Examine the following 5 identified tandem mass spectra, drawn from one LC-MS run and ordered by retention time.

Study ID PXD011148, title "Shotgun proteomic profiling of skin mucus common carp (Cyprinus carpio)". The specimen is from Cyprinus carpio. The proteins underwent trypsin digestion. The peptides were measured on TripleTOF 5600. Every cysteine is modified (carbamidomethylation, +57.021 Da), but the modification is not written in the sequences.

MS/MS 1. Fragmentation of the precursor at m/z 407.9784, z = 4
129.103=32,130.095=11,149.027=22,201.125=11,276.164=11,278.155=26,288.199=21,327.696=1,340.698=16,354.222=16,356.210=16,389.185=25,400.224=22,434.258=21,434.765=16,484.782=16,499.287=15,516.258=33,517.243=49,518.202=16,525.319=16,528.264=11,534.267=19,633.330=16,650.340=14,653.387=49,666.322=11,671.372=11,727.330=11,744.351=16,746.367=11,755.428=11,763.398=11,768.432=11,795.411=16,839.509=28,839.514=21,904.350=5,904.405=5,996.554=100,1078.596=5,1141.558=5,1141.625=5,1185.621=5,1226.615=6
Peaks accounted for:
278.155	y2 +MK
534.267	y4 +QQ
633.330	y5 +V
653.387	b5
434.258	b7++ +TI
996.554	b8 +E
129.103	y1-H2O
389.185	y3-NH3
516.258	y4-H2O
517.243	y4-NH3
650.340	y11-NH3++
1078.596	b9-NH3
Best match: RRKPDTIEVQQMK, very likely
PTMs: none; Neutral mass: 1627.884 Da

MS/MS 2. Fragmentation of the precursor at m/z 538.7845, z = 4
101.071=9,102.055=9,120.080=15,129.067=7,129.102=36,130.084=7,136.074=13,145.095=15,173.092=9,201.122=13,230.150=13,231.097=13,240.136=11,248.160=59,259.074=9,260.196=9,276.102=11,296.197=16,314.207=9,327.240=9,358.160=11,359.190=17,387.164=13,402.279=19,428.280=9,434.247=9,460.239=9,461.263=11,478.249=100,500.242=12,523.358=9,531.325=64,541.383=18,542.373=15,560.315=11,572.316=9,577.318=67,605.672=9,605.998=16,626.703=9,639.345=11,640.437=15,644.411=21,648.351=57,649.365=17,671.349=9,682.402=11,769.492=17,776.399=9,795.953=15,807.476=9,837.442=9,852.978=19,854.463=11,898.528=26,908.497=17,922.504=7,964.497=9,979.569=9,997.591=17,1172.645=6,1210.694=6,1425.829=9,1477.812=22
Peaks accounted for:
402.279	y3 +KVR
531.325	y4 +E
644.411	y5 +L
807.476	y6 +Y
979.569	y8 +AT
1477.812	y12
795.953	y13++ +L
852.978	y14++ +N
173.092	b2 +AT
908.497	y15-NH3++
145.095	a2
101.071	immonium Q
102.055	immonium E
136.074	immonium Y
Best match: ATM[+15.9949]QNLNDRLATYLEKVR, near certain
PTMs: oxidation on M3; Neutral mass: 2151.109 Da

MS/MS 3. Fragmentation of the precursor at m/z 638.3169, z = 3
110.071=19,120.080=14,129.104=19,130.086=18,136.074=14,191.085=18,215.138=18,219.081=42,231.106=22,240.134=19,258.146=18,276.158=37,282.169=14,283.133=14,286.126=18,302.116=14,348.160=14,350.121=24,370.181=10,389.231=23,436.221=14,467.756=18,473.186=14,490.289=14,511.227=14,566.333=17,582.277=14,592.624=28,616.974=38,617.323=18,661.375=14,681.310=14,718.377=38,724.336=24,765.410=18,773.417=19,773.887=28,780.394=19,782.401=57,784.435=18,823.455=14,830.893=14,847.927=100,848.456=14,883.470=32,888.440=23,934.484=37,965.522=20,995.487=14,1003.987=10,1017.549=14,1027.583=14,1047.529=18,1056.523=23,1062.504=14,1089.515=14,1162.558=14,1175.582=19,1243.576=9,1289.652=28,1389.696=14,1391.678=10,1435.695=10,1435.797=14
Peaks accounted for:
276.158	y2 +EK
823.455	y7
490.289	y8++ +R
718.377	y12++
782.401	y13++ +Q
847.927	y14++ +M
219.081	b2 +M[+15.9949]A
350.121	b3 +M
681.310	b12++
129.104	y1-H2O
130.086	y1-NH3
258.146	y2-H2O
773.417	y13-H2O++
773.887	y13-NH3++
191.085	a2
136.074	immonium Y
Best match: M[+15.9949]AMQNLNDRLASYLEK, very likely
PTMs: oxidation on M1; Neutral mass: 1911.929 Da

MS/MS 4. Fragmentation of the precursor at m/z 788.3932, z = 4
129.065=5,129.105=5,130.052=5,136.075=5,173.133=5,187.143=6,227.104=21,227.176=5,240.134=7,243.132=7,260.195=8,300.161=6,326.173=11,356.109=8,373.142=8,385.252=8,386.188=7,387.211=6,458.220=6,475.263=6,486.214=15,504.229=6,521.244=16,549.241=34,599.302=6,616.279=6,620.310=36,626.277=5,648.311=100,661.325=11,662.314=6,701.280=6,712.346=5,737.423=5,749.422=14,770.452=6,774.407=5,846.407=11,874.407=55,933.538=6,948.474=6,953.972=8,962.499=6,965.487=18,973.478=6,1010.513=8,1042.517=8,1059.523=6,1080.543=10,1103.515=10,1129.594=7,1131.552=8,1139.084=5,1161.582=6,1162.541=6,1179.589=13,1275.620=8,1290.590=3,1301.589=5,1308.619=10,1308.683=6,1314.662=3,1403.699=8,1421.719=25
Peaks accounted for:
260.195	y2 +LK
749.422	y6
965.487	y8 +TD
1179.589	y10 +VD
1308.619	y11 +E
1421.719	y12 +I
953.972	y16++
1010.513	y17++ +L
1139.084	y20++ +VSA
549.241	b4
648.311	b5 +V
874.407	b7 +PE
973.478	b8 +V
1131.552	b10 +SA
948.474	y8-NH3
1161.582	y10-H2O
1403.699	y12-H2O
521.244	a4
846.407	a7
227.104	PE internal
227.176	II internal
243.132	EI internal
326.173	VPE internal
136.075	immonium Y
Best match: RDNYVPEVSALDQEIIEVDTDTKEMLK, near certain
PTMs: none; Neutral mass: 3149.544 Da

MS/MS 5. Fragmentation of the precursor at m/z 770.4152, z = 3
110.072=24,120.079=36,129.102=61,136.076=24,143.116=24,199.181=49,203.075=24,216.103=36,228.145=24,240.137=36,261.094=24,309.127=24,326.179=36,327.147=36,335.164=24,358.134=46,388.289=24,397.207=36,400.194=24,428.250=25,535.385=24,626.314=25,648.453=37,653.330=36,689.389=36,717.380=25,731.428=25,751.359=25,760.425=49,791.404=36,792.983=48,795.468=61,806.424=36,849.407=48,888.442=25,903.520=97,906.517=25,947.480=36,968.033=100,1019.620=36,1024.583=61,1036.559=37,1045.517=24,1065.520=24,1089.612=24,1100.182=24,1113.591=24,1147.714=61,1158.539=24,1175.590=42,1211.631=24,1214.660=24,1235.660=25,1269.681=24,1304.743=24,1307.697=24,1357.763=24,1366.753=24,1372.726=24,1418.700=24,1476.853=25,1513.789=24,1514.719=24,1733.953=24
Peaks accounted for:
388.289	y3 +LKK
648.453	y5 +IF
1019.620	y8 +EEL
1147.714	y9 +K
1476.853	y12 +ESL
795.468	y13++ +I
903.520	y15++ +SE
968.033	y16++ +E
1024.583	y17++ +L
129.102	y1-H2O
120.079	immonium F
Best match: M[+15.9949]NLESEIESLKEELIFLKK, near certain
PTMs: oxidation on M1; Neutral mass: 2308.224 Da